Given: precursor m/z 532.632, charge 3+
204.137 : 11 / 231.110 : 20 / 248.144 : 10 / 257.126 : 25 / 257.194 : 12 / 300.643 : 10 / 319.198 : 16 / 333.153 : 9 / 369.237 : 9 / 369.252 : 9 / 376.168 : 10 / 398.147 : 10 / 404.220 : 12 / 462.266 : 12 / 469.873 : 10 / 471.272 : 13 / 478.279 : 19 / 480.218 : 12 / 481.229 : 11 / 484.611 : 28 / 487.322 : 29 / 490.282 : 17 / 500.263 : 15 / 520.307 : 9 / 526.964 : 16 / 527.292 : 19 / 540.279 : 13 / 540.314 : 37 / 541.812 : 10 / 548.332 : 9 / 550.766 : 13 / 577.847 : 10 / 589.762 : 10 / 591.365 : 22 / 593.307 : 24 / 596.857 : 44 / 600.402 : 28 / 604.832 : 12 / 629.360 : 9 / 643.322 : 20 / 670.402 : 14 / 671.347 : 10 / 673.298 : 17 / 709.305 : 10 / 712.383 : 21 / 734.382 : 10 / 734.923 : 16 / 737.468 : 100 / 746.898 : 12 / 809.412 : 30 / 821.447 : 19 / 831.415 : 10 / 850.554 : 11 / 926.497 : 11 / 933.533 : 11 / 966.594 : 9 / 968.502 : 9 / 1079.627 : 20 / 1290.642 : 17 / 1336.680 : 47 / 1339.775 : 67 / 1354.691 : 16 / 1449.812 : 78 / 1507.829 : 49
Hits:
1) AGQFLDNIHINLLK | high, 99%
Calculated monoisotopic mass: 1594.8831 Da
Intensity explained: 49%
Cleavages seen: 9 of 13
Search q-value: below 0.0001
Source protein: UDP-glucose:glycoprotein glucosyltransferase 1 (Uggt2, E9Q4X2)
Peak labels:
487.322 → y4
600.402 → y5
737.468 → y6
369.237 → y6++
850.554 → y7
1079.627 → y9
540.314 → y9++
596.857 → y10++
1339.775 → y11
670.402 → y11++
257.126 → b3
1336.680 → b12
1449.812 → b13
1507.829 → y13-NH3
526.964 → prec-NH3+++
478.279 → NIHI internal
480.218 → DNIH internal

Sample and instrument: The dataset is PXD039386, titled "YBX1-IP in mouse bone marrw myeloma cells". Sample: Mus musculus. Cell lysis, YBX1 immunoprecipitation, SDS-PAGE, in-gel reduction (DTT), alkylation (iodoacetamide) and trypsin digestion, peptide extraction with acetonitrile/formic acid; LC-MS/MS on Q Exactive HF. Recorded for this sample: material: bone marrow myeloma cells; treatment: immunoprecipitation with anti-YBX1 antibody; extract: YBX1 immunoprecipitate, in-gel trypsin digest. The protease used was trypsin. Fragmentation: CID; instrument: Q Exactive HF.